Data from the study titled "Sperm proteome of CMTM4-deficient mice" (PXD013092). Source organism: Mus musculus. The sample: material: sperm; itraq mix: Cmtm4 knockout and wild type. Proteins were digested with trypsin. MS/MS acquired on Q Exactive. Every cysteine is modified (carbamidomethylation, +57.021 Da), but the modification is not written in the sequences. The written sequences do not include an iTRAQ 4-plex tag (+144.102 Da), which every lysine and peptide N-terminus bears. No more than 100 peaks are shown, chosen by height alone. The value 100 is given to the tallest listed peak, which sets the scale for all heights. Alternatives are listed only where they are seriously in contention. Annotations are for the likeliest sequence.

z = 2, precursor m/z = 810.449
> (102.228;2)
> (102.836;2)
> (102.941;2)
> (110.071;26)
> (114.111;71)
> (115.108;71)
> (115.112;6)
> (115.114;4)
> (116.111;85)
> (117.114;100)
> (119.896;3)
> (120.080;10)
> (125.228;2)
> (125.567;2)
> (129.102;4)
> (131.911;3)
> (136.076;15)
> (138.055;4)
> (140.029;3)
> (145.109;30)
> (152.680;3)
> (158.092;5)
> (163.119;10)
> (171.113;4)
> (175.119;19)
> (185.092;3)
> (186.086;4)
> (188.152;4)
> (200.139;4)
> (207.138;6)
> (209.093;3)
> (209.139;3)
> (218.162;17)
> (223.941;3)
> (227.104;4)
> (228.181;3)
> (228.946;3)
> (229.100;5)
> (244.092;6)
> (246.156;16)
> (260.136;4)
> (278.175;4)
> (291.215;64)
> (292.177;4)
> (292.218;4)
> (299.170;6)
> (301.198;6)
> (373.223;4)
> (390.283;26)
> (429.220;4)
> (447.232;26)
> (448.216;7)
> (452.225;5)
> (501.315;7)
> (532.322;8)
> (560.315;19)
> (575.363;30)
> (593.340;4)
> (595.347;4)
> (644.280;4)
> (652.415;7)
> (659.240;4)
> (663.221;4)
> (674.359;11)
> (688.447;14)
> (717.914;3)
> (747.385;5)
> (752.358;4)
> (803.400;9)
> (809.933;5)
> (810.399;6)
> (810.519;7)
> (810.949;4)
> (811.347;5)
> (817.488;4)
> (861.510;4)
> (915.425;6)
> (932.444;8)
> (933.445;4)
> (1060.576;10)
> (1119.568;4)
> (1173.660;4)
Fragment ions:
  291.22 y1 +K
  390.28 y2 +V
  575.36 y4 +GQ
  688.45 y5 +L
  817.49 y6 +E
  1060.58 y8 +NE
  1173.66 y9 +L
  246.16 b1 +T
  447.23 b3 +SN
  560.32 b4 +L
  674.36 b5 +N
  803.40 b6 +E
  932.44 b7 +E
  501.32 y3-NH3
  429.22 b3-H2O
  915.43 b7-NH3
  218.16 a1
  532.32 a4
  158.09 internal-GQ-CO
  171.11 internal-LG
  186.09 internal-GQ
  244.09 internal-NE
  299.17 internal-LGQ
  145.11 intact tag
  114.11 reporter
  115.11 reporter
  115.11 reporter
  115.11 reporter
  116.11 reporter
  117.11 reporter
  292.22 y1 isotope
  933.45 b7 isotope
Likeliest peptide: TSNLNEELGQVK [firm, 99%]
PTMs: only the fixed ones
Formula: C63[13C]6H118N18[15N]2O24
Monoisotopic mass: 1618.8770 Da
Share of listed intensity explained: 73%
Bonds covered: 9 of 11
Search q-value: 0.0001
Observed mass: 1618.883 Da
Residues the ladder does not order: S2-N3, G9-Q10